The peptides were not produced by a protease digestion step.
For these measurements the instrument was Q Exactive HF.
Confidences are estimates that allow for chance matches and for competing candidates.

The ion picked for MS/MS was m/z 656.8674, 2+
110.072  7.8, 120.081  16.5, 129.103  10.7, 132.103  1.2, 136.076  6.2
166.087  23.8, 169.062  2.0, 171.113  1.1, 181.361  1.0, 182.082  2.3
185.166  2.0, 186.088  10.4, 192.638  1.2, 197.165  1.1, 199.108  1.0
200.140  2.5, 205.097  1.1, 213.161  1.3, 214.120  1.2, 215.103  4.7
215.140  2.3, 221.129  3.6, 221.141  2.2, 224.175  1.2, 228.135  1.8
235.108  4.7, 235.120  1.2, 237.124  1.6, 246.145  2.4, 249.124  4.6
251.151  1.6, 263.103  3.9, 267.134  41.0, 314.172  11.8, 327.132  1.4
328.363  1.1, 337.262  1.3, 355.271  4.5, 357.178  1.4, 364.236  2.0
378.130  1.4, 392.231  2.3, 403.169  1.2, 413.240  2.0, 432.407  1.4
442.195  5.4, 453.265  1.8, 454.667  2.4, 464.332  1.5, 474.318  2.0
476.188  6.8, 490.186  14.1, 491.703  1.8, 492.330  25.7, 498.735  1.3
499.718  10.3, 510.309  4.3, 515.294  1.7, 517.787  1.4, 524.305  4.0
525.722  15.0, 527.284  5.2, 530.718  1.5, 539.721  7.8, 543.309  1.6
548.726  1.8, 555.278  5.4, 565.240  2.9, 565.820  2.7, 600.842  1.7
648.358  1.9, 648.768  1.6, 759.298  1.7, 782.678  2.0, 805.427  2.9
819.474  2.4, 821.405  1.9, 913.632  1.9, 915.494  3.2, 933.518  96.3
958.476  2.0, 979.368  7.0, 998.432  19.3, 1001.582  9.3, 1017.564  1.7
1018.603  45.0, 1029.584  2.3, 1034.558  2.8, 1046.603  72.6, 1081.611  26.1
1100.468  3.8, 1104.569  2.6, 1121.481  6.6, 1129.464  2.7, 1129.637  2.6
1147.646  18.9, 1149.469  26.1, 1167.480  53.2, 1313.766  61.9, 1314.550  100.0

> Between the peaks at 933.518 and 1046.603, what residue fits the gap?
Subtraction gives 113.085, which matches the residue mass of leucine or isoleucine (L/I) (113.084).

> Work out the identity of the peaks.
{"166.087": "y1", "267.134": "y2", "821.405": "y7", "355.271": "b3", "492.330": "b4", "819.474": "b7", "933.518": "b8", "1046.603": "b9", "1147.646": "b10", "249.124": "y2-H2O", "224.175": "b2-H2O", "337.262": "b3-H2O", "474.318": "b4-H2O", "1029.584": "b9-NH3", "515.294": "b9-NH3++", "1129.637": "b10-H2O", "565.820": "b10-NH3++", "464.332": "a4", "1018.603": "a9", "648.358": "precursor-NH3++", "357.178": "int(ENI)", "364.236": "int(LIH)", "442.195": "int(PTEN)", "555.278": "int(PTENI)", "110.072": "H immonium", "120.081": "F immonium"}

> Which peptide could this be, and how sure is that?
KLIHPTENITF
Conf.: 0.99

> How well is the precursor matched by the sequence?
Calculated m/z: 656.8666; error: +1.2 ppm.

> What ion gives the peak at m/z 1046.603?
The peak at m/z 1046.603 is b9: the first 9 residues (KLIHPTENI), charge 1+.